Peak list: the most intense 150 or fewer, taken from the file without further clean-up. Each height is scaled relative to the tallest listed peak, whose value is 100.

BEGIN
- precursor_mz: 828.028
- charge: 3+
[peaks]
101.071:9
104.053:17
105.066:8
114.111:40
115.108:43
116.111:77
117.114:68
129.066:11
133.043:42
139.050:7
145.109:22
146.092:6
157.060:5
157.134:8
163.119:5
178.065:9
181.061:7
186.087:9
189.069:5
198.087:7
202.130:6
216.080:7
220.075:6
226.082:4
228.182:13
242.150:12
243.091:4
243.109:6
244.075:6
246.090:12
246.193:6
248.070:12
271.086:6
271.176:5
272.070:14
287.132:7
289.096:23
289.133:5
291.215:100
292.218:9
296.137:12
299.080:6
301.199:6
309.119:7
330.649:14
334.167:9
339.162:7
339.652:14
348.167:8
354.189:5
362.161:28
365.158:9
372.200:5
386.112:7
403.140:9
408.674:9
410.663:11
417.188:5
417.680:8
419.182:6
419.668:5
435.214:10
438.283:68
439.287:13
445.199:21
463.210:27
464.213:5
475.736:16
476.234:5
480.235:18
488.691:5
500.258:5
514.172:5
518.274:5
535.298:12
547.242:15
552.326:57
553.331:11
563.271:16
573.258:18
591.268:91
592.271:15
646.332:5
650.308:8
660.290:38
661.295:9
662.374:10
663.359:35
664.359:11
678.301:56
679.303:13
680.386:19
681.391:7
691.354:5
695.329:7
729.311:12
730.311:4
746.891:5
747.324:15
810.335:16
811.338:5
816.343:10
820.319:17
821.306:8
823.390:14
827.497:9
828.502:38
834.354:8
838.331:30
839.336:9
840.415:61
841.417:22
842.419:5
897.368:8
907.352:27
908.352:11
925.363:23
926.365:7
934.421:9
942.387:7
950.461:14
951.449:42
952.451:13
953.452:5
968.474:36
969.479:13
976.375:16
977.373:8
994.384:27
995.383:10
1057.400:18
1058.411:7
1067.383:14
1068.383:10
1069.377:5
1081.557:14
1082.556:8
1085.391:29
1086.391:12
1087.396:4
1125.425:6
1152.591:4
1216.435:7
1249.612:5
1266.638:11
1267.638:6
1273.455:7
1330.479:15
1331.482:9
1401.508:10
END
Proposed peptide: [iTRAQ4plex]-GC[Carbamidomethyl]TQSC[Carbamidomethyl]SC[Carbamidomethyl]MGGAIQC[Carbamidomethyl]QNFK[iTRAQ4plex] - 99%
Cleavages seen: 18 of 18
Observed mass: 2481.062 Da
Order not shown by the fragments: none
Ions assigned:
y1 291.215
b4 591.268
reporter 116.111
reporter 117.114
y2 438.283
y5 840.415
y3 552.326
b5 678.301
reporter 115.108
imm(C(cam)) 133.043
y6-NH3 951.449
reporter 114.111
b5-H2O 660.290
y6 968.474
y4-NH3 663.359
b6 838.331
b8 1085.391
b2 362.161
b3 463.210
b7-H2O 907.352
internal-QC[Carbamidomethyl] 289.096
b7 925.363
tag ion 145.109
y5 iso1 841.417
b3-H2O 445.199
y4 680.386
a8 1057.400
b4-H2O 573.258
imm(M) 104.053
b6-H2O 820.319
a6 810.335
a4 563.271
b11 1330.479
b4 iso1 592.271
y7 1081.557
y5-NH3 823.390
b8-H2O 1067.383
y6-NH3 iso1 952.451
b5 iso1 679.303
y6 iso1 969.479
y2 iso1 439.287
internal-SC[Carbamidomethyl] 248.070
internal-MGG 246.090
y3-NH3 535.298
internal-IQ 242.150
b8 iso1 1086.391
internal-GA 129.066
y10 1266.638
y3 iso1 553.331
y4-NH3 iso1 664.359
b7-H2O iso1 908.352
b12 1401.508
y4-H2O 662.374
b8-H2O iso1 1068.383
a3 435.214
internal-C[Carbamidomethyl]QN 403.140
y1 iso1 292.218
b11 iso1 1331.482
b5-H2O iso1 661.295
imm(Q) 101.071
a2 334.167
b6 iso1 839.336
internal-GGA 186.087
a5 650.308
a7 897.368
y7 iso1 1082.556
b6-NH3 821.306
b9 1216.435
y4 iso1 681.391
b7 iso1 926.365
b10 1273.455
a8 iso1 1058.411
internal-QN 243.109
b1 202.130
y10 iso1 1267.638
internal-SC[Carbamidomethyl]-CO 220.075
b3 iso1 464.213
b8-H2O iso2 1069.377
y5 iso2 842.419
internal-MG 189.069
y10-NH3 1249.612
y6-NH3 iso2 953.452
a6 iso1 811.338
y8 1152.591
b8 iso2 1087.396

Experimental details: Species sampled: Mus musculus. The protein sample was treated with trypsin for digestion. Note that the instrument was Q Exactive.